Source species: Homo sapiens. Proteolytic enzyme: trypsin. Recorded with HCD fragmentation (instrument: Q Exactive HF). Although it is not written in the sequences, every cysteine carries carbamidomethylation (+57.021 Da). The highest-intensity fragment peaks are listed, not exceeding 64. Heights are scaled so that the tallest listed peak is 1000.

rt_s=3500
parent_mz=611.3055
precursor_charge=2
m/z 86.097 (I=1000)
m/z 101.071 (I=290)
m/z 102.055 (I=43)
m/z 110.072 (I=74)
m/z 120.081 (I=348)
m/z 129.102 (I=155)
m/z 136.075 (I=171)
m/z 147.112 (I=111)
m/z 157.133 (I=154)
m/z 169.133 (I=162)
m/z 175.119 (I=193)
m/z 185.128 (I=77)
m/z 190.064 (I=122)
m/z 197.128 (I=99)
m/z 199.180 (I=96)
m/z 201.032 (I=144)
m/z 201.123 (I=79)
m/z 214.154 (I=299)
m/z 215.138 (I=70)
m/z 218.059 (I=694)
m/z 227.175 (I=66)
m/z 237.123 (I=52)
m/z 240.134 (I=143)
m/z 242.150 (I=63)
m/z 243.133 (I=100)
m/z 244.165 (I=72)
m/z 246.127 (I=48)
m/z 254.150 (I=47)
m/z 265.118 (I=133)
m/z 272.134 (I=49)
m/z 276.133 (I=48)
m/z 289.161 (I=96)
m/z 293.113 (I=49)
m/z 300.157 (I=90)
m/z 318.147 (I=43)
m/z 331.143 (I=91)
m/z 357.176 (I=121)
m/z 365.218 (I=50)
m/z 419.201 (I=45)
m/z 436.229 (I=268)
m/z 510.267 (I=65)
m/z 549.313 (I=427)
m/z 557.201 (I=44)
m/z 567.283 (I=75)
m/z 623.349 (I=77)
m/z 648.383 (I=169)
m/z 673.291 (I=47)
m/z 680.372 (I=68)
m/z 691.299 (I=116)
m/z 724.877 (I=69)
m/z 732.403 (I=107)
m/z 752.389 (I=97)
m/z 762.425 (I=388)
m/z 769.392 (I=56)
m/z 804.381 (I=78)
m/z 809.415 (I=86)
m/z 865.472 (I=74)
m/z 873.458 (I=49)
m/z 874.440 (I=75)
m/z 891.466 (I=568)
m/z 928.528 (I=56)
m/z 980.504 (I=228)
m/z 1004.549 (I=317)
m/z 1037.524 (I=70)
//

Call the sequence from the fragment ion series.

Precursor m/z 611.3055 at 2+ works out to 1220.596 Da neutral mass.

From the C-terminus, the y series, with water plus one proton (19.018) as its origin:
y1 175.119: +156.101 = R
y2 289.161: +114.042 = N
y3 436.229: +147.068 = F
y4 549.313: +113.084 = L/I
y5 648.383: +99.070 = V
y6 762.425: +114.042 = N
y7 891.466: +129.041 = E
y8 1004.549: +113.083 = L/I
From the last y ion to the whole peptide (MH+): 217.05 = maybe C(+57.02) + G; order not shown

The b series goes from the N-terminus, and its starting value is a proton (1.007):
b2 218.059: +217.052 = maybe C(+57.02) + G; order not shown
b3 331.143: +113.084 = L/I
b(n) 673.291: +342.148 = a stretch that the mass alone does not identify

These steps get as far as {217.052}LENVLFNR, leaving the gaps open. Each L may be isoleucine.

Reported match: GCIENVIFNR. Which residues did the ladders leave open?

217.052 Da is GC[+57.0215], whose residues add up to 217.052.
The whole peptide comes to 1220.597 Da, against 1220.596 measured.

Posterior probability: 0.99
Peak labels: 86.097 -> imm L/I, 102.055 -> imm E, 120.081 -> imm F, 175.119 -> y1+, 190.064 -> a2+, 215.138 -> int IE-CO, 218.059 -> b2+, 243.133 -> int IE, 272.134 -> y2-NH3+, 289.161 -> y2+, 331.143 -> b3+, 357.176 -> int IEN, 419.201 -> y3-NH3+, 436.229 -> y3+, 549.313 -> y4+, 557.201 -> b5-NH3+, 648.383 -> y5+, 673.291 -> b6+, 762.425 -> y6+, 873.458 -> y7-H2O+, 874.440 -> y7-NH3+, 891.466 -> y7+, 1004.549 -> y8+